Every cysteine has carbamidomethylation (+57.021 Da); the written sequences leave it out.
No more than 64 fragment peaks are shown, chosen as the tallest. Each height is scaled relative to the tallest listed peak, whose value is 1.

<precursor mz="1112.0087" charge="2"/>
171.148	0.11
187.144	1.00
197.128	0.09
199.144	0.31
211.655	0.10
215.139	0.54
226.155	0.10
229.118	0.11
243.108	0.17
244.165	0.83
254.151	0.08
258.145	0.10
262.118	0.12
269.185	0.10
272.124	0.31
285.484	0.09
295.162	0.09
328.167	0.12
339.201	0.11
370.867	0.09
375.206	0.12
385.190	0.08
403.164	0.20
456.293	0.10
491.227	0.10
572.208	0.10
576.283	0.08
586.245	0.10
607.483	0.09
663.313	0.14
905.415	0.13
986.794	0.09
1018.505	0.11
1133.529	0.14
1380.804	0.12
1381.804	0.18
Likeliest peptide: TLMGVDLNMDDINQSNSMPK [90%]
Modifications: none; Molecular formula: C90H151N25O34S3; Calculated monoisotopic mass: 2222.0017 Da; Intensity explained: 66%; Bond coverage: 8 of 19; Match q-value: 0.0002; Organism: Saccharomyces cerevisiae; Termini: one end was not made by the enzyme
Annotated peaks:
- a2, 187.144
- y2, 244.165
- b2, 215.139
- internal GVD, 272.124
- internal MGVD, 403.164
- internal NQ, 243.108
- y6, 663.313
- y10, 1133.529
- y8, 905.415
- b3-H2O, 328.167
- y3, 375.206
- internal DL, 229.118
- y9, 1018.505
- y2-H2O, 226.155
- b2-H2O, 197.128
- b4-H2O, 385.190
- y5, 576.283

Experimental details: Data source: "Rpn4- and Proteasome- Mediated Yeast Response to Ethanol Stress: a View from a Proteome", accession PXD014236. This sample is of Saccharomyces cerevisiae origin. Sample details: medium: YPD. The digestion used trypsin. Analysis was carried out on Q Exactive HF.